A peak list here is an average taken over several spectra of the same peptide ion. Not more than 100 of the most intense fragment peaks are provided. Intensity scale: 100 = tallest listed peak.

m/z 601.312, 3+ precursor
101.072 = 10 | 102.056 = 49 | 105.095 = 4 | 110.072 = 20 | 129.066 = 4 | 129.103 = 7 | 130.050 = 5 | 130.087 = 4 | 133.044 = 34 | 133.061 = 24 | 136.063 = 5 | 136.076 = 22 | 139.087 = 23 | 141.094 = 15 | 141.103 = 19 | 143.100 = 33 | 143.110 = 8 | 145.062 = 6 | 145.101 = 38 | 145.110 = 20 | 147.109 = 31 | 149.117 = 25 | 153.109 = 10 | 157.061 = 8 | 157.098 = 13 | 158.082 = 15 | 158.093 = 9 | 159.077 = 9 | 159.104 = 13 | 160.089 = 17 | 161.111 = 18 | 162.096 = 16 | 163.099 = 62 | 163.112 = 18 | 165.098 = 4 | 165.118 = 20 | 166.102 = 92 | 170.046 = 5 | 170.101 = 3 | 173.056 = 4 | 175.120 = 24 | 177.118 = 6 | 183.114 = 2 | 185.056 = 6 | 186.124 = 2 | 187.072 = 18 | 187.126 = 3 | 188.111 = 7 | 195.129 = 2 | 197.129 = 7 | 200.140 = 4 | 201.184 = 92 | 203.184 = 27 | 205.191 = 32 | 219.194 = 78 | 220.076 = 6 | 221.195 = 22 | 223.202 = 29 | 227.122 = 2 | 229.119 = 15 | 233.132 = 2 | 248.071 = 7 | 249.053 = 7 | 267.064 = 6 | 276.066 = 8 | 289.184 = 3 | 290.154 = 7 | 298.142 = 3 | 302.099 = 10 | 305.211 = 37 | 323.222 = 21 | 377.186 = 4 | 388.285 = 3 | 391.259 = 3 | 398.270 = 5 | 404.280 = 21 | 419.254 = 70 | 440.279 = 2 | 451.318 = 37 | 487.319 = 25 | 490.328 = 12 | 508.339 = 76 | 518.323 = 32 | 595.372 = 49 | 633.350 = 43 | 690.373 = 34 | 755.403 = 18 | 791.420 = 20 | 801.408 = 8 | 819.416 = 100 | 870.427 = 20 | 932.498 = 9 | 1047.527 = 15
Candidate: [iTRAQ8plex]-NVDGEIDC[Carbamidomethyl]SGK[iTRAQ8plex]
Confidence: very strong, 99%
Molecular formula: C60[13C]14H124N20[15N]2O27S; Monoisotopic mass: 1800.9137 Da; Matched intensity: 37%; Backbone bonds with an ion: 10 of 10; Protein match: Probable phosphatase YcdX (ycdX, P75914); Protein's organism: Escherichia coli; Residues whose order the peaks leave open: none
Fragment assignments:
- y1 +K[iTRAQ8plex], 451.318
- y2 +G, 508.339
- y3 +S, 595.372
- y4 +C[Carbamidomethyl], 755.403
- y5 +D, 870.427
- b1 +[iTRAQ8plex]-N, 419.254
- b2 +V, 518.323
- b3 +D, 633.350
- b4 +G, 690.373
- b5 +E, 819.416
- b6 +I, 932.498
- b7 +D, 1047.527
- y3-H2O(2+), 289.184
- b5-H2O, 801.408
- a1, 391.259
- a2, 490.328
- a5, 791.420
- DGE internal, 302.099
- imm E, 102.056
- imm C(cam), 133.044
- intact tag, 305.211

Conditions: The material is from Escherichia coli. Precursors were fragmented using HCD.